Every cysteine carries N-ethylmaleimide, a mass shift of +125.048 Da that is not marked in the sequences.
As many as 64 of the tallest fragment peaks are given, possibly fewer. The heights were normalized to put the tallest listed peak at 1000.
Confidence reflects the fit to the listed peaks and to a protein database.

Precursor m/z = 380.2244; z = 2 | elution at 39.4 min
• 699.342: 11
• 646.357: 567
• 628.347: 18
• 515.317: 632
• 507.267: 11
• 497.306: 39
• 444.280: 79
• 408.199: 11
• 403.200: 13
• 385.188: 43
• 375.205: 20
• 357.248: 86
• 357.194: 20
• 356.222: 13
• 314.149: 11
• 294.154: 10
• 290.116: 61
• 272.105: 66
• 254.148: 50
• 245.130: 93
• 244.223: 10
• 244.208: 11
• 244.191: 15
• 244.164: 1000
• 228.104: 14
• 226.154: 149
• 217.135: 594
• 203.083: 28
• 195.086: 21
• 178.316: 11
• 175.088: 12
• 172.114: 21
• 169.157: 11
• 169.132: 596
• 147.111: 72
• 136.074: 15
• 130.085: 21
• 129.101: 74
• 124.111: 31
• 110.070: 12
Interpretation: MLASLPK
Probability correct: 70%
Lower-ranked matches: LMASLPK 30%
Precursor neutral mass: 758.434 Da
Peak labels for the first candidate: 129.101 (y1-H2O+) | 130.085 (y1-NH3+) | 147.111 (y1+) | 217.135 (a2+) | 226.154 (y2-H2O+) | 244.164 (y2+) | 245.130 (b2+) | 357.248 (y3+) | 375.205 (a4+) | 385.188 (b4-H2O+) | 403.200 (b4+) | 444.280 (y4+) | 497.306 (y5-H2O+) | 515.317 (y5+)

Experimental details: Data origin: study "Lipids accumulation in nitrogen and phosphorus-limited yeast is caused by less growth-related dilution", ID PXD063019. The study covers Yarrowia lipolytica and Rhodotorula toruloides. Sample conditions: strain: IFO0880; material: cells; method: label-free data-dependent acquisition, Orbitrap Fusion Lumos. Enzyme: trypsin. Fragmented using HCD.